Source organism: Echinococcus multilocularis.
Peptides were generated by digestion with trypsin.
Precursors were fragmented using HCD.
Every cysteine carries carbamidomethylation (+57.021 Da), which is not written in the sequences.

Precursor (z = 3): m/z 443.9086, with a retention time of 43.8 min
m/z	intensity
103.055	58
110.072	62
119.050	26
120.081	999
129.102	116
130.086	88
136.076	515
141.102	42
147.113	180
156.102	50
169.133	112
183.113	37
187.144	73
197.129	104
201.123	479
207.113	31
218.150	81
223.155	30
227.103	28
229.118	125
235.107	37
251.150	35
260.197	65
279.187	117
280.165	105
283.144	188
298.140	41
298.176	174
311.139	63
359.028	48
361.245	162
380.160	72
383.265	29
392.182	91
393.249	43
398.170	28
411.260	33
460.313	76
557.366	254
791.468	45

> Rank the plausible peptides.
DIYFSFPVTIK
Est. probability: 99%

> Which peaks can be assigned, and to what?
120.081 → F immonium
136.076 → Y immonium
201.123 → a(2)
557.366 → y(5)
283.144 → int. YF-CO
147.113 → y(1)
298.176 → int. PVT
361.245 → y(3)
229.118 → b(2)
279.187 → y(5) 2+
129.102 → y(1)-H2O
169.133 → int. PV-CO
280.165 → int. PVT-H2O
197.129 → int. PV
392.182 → b(3)
130.086 → y(1)-NH3
460.313 → y(4)
380.160 → int. YFS-H2O
260.197 → y(2)
311.139 → int. YF
791.468 → y(7)
235.107 → int. FS
411.260 → int. PVTI
207.113 → int. FS-CO
398.170 → int. YFS

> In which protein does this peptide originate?
Malate dehydrogenase, cytoplasmic (EmuJ_000417100, A0A068Y451), residues 283 to 293.

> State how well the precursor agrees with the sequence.
The error is +1.8 ppm relative to the theoretical m/z of 443.9078.

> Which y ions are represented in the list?
y1, y2, y3, y4, y5 and y7.